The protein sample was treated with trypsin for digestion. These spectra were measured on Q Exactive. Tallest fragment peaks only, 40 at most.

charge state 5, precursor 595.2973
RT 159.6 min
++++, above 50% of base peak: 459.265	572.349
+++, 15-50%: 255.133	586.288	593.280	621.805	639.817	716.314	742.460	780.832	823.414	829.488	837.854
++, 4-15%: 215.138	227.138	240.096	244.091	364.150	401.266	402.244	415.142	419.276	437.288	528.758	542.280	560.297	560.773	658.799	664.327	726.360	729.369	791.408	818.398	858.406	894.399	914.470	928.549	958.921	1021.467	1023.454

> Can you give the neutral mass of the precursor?
2971.450 Da = 5 × (m/z − 1.00728).

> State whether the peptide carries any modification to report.
No modification to report.

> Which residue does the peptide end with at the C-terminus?
Arginine [R].

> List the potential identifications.
RVTNDARENEMDENLEQVSGIIGNLR (near certain)

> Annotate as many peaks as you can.
244.09 is internal-EN, 402.24 is y3, 459.27 is y4, 528.76 is b9++, 572.35 is y5, 586.29 is b5, 593.28 is b10++, 658.80 is b11++, 716.31 is b12++, 742.46 is y7, 780.83 is b13++, 829.49 is y8, 837.85 is b14++, 894.40 is b15++, 928.55 is y9, 958.92 is b16++

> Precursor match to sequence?
Theory gives m/z 595.2956; the error is then +2.8 ppm.

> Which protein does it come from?
Synaptosomal-associated protein 25 (SNAP25, P60877, Macaca mulatta), residues 136 to 161; number of other genes with the same peptide: 1.